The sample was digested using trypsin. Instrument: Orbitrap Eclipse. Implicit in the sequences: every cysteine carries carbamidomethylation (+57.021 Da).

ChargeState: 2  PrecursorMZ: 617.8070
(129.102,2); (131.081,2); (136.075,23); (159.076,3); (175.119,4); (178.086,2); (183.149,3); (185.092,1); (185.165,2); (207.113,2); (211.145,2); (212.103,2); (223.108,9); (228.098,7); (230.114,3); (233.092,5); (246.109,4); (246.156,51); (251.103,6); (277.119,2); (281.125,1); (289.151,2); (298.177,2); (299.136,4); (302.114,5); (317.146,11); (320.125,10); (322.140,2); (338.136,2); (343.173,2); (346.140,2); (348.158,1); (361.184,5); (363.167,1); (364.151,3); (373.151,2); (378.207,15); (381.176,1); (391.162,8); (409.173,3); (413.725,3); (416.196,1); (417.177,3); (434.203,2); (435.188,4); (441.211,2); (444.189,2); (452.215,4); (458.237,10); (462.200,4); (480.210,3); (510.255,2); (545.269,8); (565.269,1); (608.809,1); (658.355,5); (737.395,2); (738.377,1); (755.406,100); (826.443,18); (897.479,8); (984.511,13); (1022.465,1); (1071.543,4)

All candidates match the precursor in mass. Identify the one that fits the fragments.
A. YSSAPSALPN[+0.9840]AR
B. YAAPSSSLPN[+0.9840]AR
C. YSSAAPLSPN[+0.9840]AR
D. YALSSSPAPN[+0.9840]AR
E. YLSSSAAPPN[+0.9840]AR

Pick C, YSSAAPLSPN[+0.9840]AR. b and y ions matched to peaks: 12 for A, 6 for B, 17 for C, 5 for D and 5 for E.

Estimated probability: 99%
Peaks accounted for:
755.406  y(7)
246.156  y(2)
136.075  Y immonium
826.443  y(8)
378.207  y(7)^2+
984.511  y(10)
317.146  SSAA internal
320.125  b(3)-H2O
458.237  y(4)
223.108  a(2)
545.269  y(5)
897.479  y(9)
391.162  b(4)-H2O
228.098  SSA-H2O internal
251.103  b(2)
658.355  y(6)
233.092  b(2)-H2O
361.184  y(3)
452.215  a(5)
1071.543  y(11)
246.109  SSA internal
462.200  b(5)-H2O
175.119  y(1)
480.210  b(5)
409.173  b(4)
183.149  PL-CO internal
230.114  SAA internal
413.725  y(8)^2+
159.076  SA internal
298.177  PLS internal
212.103  SAA-H2O internal
441.211  y(4)-NH3
338.136  b(3)
343.173  y(3)-H2O
131.081  SA-CO internal
211.145  PL internal
737.395  y(7)-H2O
510.255  PLSPN[+0.9840] internal
381.176  a(4)
738.377  y(7)-NH3
185.092  SP internal